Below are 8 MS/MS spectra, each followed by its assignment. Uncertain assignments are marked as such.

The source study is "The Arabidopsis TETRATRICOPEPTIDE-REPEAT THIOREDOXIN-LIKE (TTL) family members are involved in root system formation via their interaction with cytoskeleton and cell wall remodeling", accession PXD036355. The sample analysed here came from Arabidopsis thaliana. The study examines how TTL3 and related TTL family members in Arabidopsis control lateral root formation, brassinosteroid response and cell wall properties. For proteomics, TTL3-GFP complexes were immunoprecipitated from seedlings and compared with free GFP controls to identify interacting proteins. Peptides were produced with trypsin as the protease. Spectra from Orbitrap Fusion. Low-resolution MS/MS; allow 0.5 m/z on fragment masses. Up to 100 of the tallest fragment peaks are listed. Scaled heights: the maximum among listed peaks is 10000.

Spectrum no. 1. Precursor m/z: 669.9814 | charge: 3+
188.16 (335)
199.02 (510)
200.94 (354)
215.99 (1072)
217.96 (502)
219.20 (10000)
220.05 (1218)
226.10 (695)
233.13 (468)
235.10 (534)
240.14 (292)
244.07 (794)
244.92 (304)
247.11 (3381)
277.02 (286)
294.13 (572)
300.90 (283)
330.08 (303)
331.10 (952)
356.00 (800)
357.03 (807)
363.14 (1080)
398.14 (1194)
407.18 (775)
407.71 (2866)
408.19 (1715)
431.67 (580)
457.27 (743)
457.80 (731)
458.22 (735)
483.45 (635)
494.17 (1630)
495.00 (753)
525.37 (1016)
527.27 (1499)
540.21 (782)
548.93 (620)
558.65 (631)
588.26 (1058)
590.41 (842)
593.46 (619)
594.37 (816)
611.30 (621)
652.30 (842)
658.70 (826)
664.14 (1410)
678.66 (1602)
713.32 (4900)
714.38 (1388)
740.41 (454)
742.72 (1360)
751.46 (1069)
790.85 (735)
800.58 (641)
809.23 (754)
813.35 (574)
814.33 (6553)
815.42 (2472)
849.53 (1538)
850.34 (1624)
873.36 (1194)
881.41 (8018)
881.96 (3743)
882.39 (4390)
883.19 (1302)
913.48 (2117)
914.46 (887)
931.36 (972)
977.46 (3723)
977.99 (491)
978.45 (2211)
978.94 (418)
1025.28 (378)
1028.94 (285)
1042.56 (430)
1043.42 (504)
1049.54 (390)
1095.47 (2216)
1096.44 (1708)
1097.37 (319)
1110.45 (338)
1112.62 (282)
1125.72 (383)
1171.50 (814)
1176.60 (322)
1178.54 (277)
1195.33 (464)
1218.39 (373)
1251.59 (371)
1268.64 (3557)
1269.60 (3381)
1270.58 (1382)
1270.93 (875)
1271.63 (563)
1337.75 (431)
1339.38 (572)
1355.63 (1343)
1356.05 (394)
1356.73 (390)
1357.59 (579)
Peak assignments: 398.14 y3, 527.27 y4, 713.32 y6, 814.33 y7, 407.71 y7(2+), 913.48 y8, 457.27 y8(2+), 1042.56 y9, 1171.50 y10, 1268.64 y11, 1355.63 y12, 678.66 y12(2+), 742.72 y13(2+), 881.41 y15(2+), 588.26 y15(3+), 247.11 b2, 525.37 b4, 740.41 b6, 1095.47 b9, 1251.59 y11-NH3, 1176.60 b10-H2O, 219.20 a2, 931.36 b16(2+) or y16(2+), 664.14 precursor-H2O(3+), 714.38 y6 13C, 815.42 y7 13C, 914.46 y8 13C, 1096.44 b9 13C, 1269.60 y11 13C
Putative peptide: FVYDKSPEEVTGEEH(cam)GK
Conf.: toss-up, 60%
Other candidates: FVYDKSPEEVTGEEHGK(cam) [long shot, 10%]
The doubt is over which residue is modified.

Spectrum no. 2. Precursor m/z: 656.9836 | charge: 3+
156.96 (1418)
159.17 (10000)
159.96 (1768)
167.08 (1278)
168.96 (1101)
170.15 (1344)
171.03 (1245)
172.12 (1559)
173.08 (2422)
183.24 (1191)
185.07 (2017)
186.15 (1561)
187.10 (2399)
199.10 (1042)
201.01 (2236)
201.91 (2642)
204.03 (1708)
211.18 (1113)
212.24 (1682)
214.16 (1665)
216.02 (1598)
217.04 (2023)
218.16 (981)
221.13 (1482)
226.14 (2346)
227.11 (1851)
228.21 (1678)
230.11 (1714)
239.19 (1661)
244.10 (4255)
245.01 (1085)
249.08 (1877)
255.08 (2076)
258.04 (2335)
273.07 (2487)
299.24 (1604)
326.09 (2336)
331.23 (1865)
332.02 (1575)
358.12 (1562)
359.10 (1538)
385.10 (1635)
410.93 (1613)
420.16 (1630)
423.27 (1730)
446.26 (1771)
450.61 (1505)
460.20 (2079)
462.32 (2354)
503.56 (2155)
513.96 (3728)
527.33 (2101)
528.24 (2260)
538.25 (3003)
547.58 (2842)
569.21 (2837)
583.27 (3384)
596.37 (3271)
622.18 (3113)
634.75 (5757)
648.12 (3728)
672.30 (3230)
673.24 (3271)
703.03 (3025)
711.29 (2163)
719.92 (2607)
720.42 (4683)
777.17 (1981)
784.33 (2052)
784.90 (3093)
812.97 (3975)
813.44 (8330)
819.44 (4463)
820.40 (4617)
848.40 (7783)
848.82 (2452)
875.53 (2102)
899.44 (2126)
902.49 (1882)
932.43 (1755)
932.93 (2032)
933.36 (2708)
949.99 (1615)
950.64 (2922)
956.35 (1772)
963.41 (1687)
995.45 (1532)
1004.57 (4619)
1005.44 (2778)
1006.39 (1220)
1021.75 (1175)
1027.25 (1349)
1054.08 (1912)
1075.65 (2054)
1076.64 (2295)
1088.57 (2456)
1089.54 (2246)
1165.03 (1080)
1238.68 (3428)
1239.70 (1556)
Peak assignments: 244.10 y2, 331.23 y3, 460.20 y4, 672.30 y6, 819.44 y7, 1004.57 y9, 1075.65 y10, 538.25 y10(2+), 1238.68 y11, 719.92 y13(2+), 812.97 y15(2+), 848.40 y16(2+), 899.44 y17(2+), 172.12 b2, 273.07 b3, 1005.44 y9 13C, 1239.70 y11 13C
Putative peptide: NGTAGESIYAGKFPDESPK at M+1
Conf.: near certain, 99%
Other candidates: none
Mods: none | Explained intensity: 22% | Cleavages seen: 12 of 18 | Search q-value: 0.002 | Order not fixed by the main ion series: N1-G2, G5-E6, S7-I8, G11-K12, P14-D15, P18-K19

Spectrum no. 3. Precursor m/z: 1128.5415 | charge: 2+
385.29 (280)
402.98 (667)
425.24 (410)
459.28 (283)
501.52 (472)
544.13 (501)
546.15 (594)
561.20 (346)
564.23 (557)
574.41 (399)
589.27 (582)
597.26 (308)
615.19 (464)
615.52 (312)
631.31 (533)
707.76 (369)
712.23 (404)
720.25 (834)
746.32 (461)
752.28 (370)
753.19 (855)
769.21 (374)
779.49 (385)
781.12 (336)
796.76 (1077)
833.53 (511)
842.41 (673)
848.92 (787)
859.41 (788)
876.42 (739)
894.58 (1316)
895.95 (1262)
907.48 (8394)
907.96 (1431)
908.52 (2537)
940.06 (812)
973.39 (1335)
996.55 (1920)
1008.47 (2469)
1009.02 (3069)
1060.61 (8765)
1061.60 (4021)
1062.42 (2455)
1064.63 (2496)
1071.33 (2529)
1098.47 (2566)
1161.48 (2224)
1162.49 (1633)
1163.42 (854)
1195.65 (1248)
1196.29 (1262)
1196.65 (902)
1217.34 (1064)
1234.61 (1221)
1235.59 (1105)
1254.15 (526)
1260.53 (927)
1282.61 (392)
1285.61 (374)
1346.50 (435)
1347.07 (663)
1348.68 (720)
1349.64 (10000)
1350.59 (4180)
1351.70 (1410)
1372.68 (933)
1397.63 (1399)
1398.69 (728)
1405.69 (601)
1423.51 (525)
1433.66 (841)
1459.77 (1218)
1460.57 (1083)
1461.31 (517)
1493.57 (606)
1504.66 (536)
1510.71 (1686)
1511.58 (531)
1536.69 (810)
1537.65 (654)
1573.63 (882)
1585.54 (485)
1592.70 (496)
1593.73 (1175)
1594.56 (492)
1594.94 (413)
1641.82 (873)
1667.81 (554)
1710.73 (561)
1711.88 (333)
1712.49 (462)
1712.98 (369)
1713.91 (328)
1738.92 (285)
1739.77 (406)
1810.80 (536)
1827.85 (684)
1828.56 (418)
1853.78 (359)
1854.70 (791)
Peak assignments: nothing assigned
Putative peptide: no confident match

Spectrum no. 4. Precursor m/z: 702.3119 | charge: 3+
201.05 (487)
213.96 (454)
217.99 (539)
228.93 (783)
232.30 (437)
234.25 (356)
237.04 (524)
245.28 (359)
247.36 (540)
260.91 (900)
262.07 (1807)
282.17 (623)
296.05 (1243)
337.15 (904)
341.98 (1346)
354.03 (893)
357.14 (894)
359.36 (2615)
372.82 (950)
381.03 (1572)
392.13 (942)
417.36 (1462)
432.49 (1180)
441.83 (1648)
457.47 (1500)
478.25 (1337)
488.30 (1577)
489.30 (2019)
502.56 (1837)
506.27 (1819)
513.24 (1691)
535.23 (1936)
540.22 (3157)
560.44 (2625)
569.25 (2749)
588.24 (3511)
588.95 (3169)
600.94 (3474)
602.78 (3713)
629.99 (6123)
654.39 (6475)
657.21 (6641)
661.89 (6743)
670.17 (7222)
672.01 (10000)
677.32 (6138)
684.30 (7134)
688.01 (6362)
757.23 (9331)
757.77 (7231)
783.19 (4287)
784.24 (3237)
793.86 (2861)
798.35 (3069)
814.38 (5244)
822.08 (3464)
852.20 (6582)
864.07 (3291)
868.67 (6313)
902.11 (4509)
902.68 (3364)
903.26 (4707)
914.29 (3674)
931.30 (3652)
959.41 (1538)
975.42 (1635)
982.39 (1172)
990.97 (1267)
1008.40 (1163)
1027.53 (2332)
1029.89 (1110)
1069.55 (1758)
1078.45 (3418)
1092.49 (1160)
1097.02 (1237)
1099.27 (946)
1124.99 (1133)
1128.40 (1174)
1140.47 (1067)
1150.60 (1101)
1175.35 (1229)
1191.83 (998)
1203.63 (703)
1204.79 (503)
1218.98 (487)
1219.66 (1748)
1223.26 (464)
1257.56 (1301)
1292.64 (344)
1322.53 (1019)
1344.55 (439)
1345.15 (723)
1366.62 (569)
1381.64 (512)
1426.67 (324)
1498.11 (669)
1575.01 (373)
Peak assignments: 262.07 y2, 654.39 y6, 783.19 y7, 392.13 y7(2+), 914.29 y8, 1027.53 y9, 588.24 y10(2+), 757.23 y13(2+), 814.38 y14(2+), 478.25 b4, 1078.45 b9, 540.22 b9(2+), 1322.53 b11, 661.89 b11(2+), 931.30 b8 or y16(2+)
Putative peptide: DKYANPEIM(ox)IMEN(deam)GYGDK
Conf.: very likely, 85%
Other candidates: none
Mods: oxidation on M9 and deamidation on N13 | Explained intensity: 24% | Cleavages seen: 8 of 17 | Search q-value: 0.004 | Order not fixed by the main ion series: D1-A4, P6-I8, N13-G16, D17-K18

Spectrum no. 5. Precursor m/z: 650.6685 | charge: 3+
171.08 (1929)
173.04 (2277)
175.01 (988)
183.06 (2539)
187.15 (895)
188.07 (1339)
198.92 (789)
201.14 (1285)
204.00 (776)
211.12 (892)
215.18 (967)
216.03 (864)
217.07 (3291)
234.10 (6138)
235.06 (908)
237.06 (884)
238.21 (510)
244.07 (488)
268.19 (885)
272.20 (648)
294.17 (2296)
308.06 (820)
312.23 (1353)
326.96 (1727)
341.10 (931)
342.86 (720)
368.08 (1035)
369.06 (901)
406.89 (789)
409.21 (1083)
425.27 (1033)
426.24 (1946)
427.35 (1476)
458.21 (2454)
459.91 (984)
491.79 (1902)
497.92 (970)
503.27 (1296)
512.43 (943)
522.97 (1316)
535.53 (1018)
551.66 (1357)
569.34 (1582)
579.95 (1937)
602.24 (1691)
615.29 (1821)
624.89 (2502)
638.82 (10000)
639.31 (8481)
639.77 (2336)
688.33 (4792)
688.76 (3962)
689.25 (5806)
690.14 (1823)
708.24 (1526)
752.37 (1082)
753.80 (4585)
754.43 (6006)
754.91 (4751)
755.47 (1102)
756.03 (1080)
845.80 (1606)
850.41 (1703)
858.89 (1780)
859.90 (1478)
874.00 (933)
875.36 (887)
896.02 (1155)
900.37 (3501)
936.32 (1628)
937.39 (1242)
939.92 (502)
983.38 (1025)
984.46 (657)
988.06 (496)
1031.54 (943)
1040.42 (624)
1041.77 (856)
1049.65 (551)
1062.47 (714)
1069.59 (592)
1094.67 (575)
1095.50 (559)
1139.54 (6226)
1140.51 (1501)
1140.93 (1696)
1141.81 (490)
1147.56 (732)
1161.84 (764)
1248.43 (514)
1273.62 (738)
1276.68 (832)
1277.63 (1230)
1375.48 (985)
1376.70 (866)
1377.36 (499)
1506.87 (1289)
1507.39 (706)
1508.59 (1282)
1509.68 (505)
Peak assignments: 234.10 y2, 939.92 y16(2+), 458.21 b4, 708.24 b6, 983.38 b8, 1040.42 b9, 1139.54 b10, 1276.68 b11, 638.82 b11(2+), 688.33 b12(2+), 1506.87 b13, 753.80 b13(2+), 535.53 b14(3+), 858.89 b15(2+), 217.07 y2-NH3, 900.37 b16-H2O(2+), 426.24 y4-H2O or b11(3+), 984.46 b8 13C, 1140.51 b10 13C
Putative peptide: ASE(cam)LLHQFGVHVMPLTN
Conf.: likely, 70%
Other candidates: none

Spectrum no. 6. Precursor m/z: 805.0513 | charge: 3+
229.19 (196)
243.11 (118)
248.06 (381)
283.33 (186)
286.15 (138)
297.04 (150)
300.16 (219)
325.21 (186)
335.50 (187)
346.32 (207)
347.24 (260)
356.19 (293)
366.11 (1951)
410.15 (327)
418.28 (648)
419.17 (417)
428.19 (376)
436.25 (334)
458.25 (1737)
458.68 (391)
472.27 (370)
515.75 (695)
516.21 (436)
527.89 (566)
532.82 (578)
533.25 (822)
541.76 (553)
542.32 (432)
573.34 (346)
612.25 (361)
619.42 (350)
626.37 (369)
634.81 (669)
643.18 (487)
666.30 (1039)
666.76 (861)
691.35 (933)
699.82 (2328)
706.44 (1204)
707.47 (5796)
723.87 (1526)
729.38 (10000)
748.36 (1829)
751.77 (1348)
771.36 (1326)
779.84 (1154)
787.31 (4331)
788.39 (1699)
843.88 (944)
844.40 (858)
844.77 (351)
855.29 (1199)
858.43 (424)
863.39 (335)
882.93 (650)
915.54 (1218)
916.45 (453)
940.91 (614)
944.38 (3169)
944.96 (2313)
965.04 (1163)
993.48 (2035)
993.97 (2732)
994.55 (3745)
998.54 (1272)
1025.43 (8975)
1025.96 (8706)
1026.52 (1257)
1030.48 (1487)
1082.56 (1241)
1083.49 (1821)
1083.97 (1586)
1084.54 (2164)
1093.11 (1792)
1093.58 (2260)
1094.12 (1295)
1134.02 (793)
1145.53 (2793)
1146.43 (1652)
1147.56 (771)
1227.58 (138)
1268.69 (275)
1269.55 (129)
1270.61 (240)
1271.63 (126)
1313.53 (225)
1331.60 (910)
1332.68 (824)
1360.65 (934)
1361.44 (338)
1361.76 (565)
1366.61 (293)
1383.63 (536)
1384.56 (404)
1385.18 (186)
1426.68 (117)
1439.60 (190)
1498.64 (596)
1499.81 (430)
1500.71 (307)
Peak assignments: 248.06 y2, 347.24 y3, 418.28 y4, 533.25 y5, 771.36 y7, 858.43 y8, 915.54 y9, 458.25 y9(2+), 1030.48 y10, 515.75 y10(2+), 1145.53 y11, 573.34 y11(2+), 1331.60 y12, 666.76 y12(2+), 779.84 y14(2+), 843.88 y16(2+), 965.04 y18(2+), 993.97 y19(2+), 1093.11 y21(2+), 729.38 y21(3+), 229.19 b2, 300.16 b3, 428.19 b4, 542.32 b6, 855.29 b9, 1082.56 b11, 541.76 b11(2+), 1268.69 b12, 634.81 b12(2+), 1383.63 b13, 1498.64 b14, 940.91 b18(2+), 998.54 b19(2+), 1083.49 b21(2+), 1134.02 b22(2+), 1313.53 y12-H2O, 410.15 b4-H2O, 532.82 b11-H2O(2+), 1366.61 b13-NH3, 1025.43 b20-H2O(2+) or b20-NH3(2+), 916.45 y9 13C, 1146.43 y11 13C, 1269.55 b12 13C, 1332.68 y12 13C, 1384.56 b13 13C, 1499.81 b14 13C
Putative peptide: VEAQGGK(cam)GANLWDDGSTHDAVTK
Conf.: likely, 75%
Other candidates: none

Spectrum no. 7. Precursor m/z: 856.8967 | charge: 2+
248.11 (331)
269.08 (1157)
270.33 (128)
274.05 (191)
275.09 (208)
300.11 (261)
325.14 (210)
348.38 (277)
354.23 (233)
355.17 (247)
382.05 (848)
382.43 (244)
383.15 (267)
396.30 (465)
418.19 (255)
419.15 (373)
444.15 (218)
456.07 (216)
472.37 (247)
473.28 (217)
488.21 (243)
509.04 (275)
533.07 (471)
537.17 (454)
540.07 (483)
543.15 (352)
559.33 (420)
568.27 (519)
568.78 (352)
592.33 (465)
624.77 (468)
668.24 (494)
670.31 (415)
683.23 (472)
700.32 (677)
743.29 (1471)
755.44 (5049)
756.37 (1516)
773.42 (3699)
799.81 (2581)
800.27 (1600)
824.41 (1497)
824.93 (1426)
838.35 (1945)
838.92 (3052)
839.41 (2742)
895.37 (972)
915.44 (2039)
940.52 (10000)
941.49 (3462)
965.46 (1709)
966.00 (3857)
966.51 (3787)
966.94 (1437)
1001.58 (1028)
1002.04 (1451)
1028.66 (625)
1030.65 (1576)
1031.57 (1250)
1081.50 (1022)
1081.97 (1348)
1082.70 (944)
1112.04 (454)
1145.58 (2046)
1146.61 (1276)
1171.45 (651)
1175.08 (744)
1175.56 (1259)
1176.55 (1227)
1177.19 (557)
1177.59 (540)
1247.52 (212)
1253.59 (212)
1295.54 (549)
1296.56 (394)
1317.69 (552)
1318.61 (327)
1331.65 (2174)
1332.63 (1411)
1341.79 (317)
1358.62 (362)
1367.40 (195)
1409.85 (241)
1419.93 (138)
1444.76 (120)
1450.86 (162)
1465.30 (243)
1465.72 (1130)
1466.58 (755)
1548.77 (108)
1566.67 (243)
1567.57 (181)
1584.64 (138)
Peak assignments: 248.11 y2, 418.19 y4, 670.31 y6, 915.44 y9, 1030.65 y10, 1145.58 y11, 1331.65 y12, 1444.76 y13, 269.08 b3, 382.05 b4, 568.27 b5, 683.23 b6, 1295.54 b12, 1465.72 b14, 1566.67 b15, 838.35 b8-NH3, 1548.77 b15-H2O, 354.23 a4, 1031.57 y10 13C, 1146.61 y11 13C, 1296.56 b12 13C, 1332.63 y12 13C, 1466.58 b14 13C, 1567.57 b15 13C
Putative peptide: (+26)-GANLWDDGSTHDAVTK
Conf.: long shot, 35%
Other candidates: none

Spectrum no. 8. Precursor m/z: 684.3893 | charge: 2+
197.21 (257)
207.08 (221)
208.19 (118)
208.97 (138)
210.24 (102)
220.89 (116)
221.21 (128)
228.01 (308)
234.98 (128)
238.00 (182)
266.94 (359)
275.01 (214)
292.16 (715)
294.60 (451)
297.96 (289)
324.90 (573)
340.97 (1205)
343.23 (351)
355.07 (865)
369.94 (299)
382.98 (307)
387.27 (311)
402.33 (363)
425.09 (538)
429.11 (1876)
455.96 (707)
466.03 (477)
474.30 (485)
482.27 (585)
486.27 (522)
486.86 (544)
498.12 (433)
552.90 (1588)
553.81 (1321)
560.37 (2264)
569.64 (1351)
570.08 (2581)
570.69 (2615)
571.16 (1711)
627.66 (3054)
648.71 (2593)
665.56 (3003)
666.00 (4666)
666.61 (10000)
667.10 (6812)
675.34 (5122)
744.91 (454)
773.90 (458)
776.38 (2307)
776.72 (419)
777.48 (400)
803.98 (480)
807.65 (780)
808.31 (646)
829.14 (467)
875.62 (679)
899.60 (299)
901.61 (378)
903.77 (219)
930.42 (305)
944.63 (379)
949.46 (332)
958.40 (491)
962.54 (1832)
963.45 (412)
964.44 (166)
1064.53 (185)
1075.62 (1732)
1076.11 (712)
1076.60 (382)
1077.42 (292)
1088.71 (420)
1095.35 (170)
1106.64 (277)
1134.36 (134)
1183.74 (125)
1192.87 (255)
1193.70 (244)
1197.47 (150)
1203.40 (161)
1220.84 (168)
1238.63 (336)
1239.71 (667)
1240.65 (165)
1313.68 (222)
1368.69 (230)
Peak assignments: 402.33 y3, 560.37 y5, 776.38 y7, 875.62 y8, 962.54 y9, 1075.62 y10, 1238.63 y11, 292.16 b2, 1064.53 b10, 486.27 y4-NH3, 387.27 b3-H2O, 474.30 b4-H2O, 963.45 y9 13C
Putative peptide: KYLSVTDGTVKR at M+1
Conf.: near certain, 99%
Other candidates: none
Mods: none | Explained intensity: 15% | Cleavages seen: 8 of 11 | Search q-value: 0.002 | Order not fixed by the main ion series: T6-D7, G8-T9, K11-R12